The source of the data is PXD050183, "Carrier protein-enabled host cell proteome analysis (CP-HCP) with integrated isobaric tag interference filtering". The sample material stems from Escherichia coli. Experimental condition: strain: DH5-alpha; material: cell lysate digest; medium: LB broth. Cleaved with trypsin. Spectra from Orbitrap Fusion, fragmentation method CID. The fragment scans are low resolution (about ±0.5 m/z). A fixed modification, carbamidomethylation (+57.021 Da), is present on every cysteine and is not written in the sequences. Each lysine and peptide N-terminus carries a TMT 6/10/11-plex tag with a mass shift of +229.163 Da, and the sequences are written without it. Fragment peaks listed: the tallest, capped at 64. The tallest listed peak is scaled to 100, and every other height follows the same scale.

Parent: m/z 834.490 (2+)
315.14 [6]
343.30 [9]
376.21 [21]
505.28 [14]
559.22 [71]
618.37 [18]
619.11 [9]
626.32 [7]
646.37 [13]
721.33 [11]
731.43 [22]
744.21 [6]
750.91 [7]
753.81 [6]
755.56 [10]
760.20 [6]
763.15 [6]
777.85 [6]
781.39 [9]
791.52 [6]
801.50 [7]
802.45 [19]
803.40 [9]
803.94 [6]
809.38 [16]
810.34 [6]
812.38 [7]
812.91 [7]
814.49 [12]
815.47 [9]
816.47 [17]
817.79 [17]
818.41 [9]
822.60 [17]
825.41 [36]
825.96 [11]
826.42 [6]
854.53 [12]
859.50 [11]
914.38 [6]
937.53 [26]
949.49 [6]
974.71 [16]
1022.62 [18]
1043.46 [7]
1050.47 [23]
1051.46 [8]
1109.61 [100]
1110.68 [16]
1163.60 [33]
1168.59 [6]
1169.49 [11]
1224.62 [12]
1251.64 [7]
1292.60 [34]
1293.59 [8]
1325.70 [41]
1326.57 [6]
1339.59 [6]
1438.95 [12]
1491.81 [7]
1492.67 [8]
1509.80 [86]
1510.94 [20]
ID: LTDSYQLLEK (confident)
Modifications: only the fixed ones; Molecular formula: C70[13C]8H128N14[15N]2O23; Calculated monoisotopic mass: 1666.9547 Da; Intensity explained: 57%; Source protein: Glucose-1-phosphatase (agp, P19926); Position in protein: 177-186
Ions assigned:
- y1, 376.21
- y2, 505.28
- y3, 618.37
- y4, 731.43
- y5, 859.50
- y6, 1022.62
- y7, 1109.61
- y8, 1224.62
- y9, 1325.70
- b1, 343.30
- b3, 559.22
- b4, 646.37
- b5, 809.38
- b6, 937.53
- b7, 1050.47
- b8, 1163.60
- b9, 1292.60
- b5-18, 791.52
- a1, 315.14
- a5, 781.39
- prec-18^2, 825.41
- b5+i, 810.34
- b7+i, 1051.46
- y7+i, 1110.68
- b9+i, 1293.59
- y9+i, 1326.57